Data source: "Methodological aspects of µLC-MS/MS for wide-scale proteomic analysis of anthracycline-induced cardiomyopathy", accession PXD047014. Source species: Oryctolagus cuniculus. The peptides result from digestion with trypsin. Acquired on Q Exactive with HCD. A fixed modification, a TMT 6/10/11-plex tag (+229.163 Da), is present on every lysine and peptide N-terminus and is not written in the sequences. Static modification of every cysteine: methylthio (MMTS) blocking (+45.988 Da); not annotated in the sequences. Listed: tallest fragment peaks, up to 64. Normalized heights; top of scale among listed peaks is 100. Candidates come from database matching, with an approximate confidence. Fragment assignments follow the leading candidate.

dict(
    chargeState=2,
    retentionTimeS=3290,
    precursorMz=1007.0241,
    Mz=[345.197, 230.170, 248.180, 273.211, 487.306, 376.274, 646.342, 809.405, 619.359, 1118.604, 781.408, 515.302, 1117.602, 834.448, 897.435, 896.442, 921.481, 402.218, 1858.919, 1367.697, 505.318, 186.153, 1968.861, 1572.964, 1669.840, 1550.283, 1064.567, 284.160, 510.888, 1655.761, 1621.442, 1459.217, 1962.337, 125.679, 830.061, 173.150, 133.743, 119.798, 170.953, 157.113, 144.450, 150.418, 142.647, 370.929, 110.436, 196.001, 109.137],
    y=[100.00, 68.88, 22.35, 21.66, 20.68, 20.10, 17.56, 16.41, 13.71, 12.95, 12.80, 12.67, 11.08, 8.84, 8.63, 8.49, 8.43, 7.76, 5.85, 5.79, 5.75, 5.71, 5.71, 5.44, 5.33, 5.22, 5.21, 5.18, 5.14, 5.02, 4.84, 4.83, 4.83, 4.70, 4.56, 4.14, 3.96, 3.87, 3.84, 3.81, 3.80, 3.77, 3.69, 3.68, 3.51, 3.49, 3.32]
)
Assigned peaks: b1 345.197, whole tag 230.170, a3 487.306, y1 376.274, b4 646.342, b5 809.405, y3 619.359, y8+i 1118.604, a5 781.408, b3 515.302, y8 1117.602, y5 834.448, b6 896.442, y6 921.481, b2 402.218, y10 1367.697, y2 505.318, int SPV 284.160
Assignment: N[+0.9840]GIMYSPVSNTNEK (99%)
PTMs: deamidation on N1; Formula: C81[13C]8H143N19[15N]2O29S; Theoretical neutral mass: 2012.0290 Da; Precursor mass error: +2.3 ppm; Explained intensity: 68%; Bonds covered: 11 of 13; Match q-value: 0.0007; Organism: Oryctolagus cuniculus; Precursor neutral mass: 2012.034 Da; Order not shown by the fragments: P7-V8, N10-T11